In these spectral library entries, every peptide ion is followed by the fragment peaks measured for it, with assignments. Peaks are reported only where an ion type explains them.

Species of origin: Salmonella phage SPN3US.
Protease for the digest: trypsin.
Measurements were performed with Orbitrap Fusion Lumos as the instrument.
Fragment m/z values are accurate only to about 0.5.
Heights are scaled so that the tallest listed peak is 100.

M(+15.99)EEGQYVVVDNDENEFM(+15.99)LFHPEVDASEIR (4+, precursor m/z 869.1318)
110.19 24 H immonium
136.09 39 Y immonium
175.13 27 y1
277.19 27 b2
288.22 32 y2
388.16 43 b3-H2O
406.23 20 b3
487.27 22 y4-NH3
575.38 39 y5
591.17 32 b5
690.27 31 y6
754.35 59 b6
772.34 18 y7-NH3
780.52 29 y13^2
789.36 23 y7
853.43 62 b7
854.43 38 b7 isotope
918.44 20 y8
952.49 18 b8
1015.52 100 y9
1016.49 34 y9 isotope
1152.54 41 y10
Reliability: 0.99

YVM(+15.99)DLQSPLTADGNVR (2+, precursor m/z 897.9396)
175.13 15 y1
235.18 42 a2
263.17 72 b2
410.23 29 b3
411.17 11 b3 isotope
445.24 69 y4
446.25 22 y4 isotope
507.24 8 b4-H2O
525.28 44 b4
560.30 18 y5
610.29 21 a5
631.34 20 y6
638.30 20 b5
732.34 24 y7
766.31 8 b6
845.50 9 y8
942.53 100 y9
1029.48 69 y10
1140.55 17 y11-NH3
1157.56 31 y11
Reliability: 0.99

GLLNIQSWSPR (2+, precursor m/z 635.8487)
143.17 33 a2
157.19 8 y1-H2O
159.15 6 W immonium
171.19 27 b2
175.17 15 y1
255.24 7 y2-NH3
272.19 21 y2
284.21 19 b3
341.28 11 y3-H2O
359.25 28 y3
381.24 11 b4-NH3
398.23 16 b4
483.35 7 a5
494.35 11 b5-NH3 or y8^2
511.31 9 b5
545.30 15 y4
632.34 60 y5
742.37 10 y6-H2O
760.37 100 y6
761.28 9 y6 isotope
873.48 39 y7
970.45 8 y8-NH3
987.49 58 y8
988.54 7 y8 isotope
1100.56 11 y9
Reliability: 0.99

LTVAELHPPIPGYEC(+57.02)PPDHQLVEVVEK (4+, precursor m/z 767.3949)
110.19 62 H immonium
129.08 37 y1-H2O
136.11 19 Y immonium
147.14 39 y1
187.18 100 a2
197.12 50 b2-H2O
215.15 71 b2
276.22 27 y2
296.23 42 b3-H2O
375.27 26 y3
474.30 18 y4
540.76 18 y9^2
666.05 32 y17^3
702.48 22 y6
764.46 19 b7
775.49 22 y13^2
949.89 23 y16^2
998.67 78 y17^2
1152.18 48 y20^2
Reliability: 0.99